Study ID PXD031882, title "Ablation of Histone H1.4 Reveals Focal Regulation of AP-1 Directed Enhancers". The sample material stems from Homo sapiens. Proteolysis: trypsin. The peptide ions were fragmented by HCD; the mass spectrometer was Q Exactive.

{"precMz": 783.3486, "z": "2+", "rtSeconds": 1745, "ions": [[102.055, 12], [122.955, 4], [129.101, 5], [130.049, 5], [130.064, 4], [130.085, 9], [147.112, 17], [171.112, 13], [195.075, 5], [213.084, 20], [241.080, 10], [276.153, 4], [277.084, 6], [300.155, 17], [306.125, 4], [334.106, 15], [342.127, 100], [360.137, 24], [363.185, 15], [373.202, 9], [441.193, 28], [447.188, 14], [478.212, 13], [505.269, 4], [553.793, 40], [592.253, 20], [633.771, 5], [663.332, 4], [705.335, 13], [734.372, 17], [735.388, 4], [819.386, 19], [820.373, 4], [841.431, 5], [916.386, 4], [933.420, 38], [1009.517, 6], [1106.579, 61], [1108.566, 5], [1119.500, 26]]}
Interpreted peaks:
y8: 933.420
y9: 1119.500
y5: 592.253
y7: 819.386
y1: 147.112
b3: 300.155
y3: 363.185
internal GEM(ox): 334.106
b4: 447.188
b2: 171.112
y6: 705.335
y4: 478.212
E immonium: 102.055
y1-NH3: 130.085
y1-H2O: 129.101
y10 2+: 633.771
y2: 276.153
ID: LGEM(ox)WNNLNDSEK (99%)
Formula: C65H100N18O25S | Precursor error: -0.1 ppm | Matched intensity: 41% | Bonds covered: 11 of 12 | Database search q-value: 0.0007 | Protein match: High mobility group protein B3 (HMGB3, O15347) | Location: 127-139 | Species: Homo sapiens